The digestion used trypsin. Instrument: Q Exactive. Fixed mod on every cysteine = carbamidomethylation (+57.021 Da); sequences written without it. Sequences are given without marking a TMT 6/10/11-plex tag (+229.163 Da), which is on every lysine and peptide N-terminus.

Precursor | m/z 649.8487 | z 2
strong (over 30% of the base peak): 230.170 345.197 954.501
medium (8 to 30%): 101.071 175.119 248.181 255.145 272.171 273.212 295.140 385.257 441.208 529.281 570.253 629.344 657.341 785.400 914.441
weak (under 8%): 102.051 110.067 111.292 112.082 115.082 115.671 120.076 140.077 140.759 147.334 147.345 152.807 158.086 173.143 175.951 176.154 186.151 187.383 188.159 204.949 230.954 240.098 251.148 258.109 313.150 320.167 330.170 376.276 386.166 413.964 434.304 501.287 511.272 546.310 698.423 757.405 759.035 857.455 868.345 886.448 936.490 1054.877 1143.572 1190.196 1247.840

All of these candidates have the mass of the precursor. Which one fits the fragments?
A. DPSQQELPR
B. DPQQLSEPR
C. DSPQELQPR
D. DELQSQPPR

Pick A, DPSQQELPR. The b and y ion matches total 10 for A, 5 for B, 6 for C and 4 for D.

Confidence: very strong, 99%
Labelled peaks: 954.50: y8, 345.20: b1, 230.17: whole tag, 255.15: y2-NH3, 657.34: b4, 272.17: y2, 914.44: b6, 175.12: y1, 385.26: y3, 785.40: b5, 570.25: int. PSQQE, 529.28: b3, 101.07: imm Q, 295.14: int. PSQ-H2O, 441.21: int. PSQQ, 629.34: a4, 240.10: int. QE-H2O, 258.11: int. QE, 886.45: a6, 936.49: y8-H2O, 511.27: b3-H2O, 313.15: int. PSQ, 857.46: y7, 501.29: a3, 386.17: int. QQE, 757.41: a5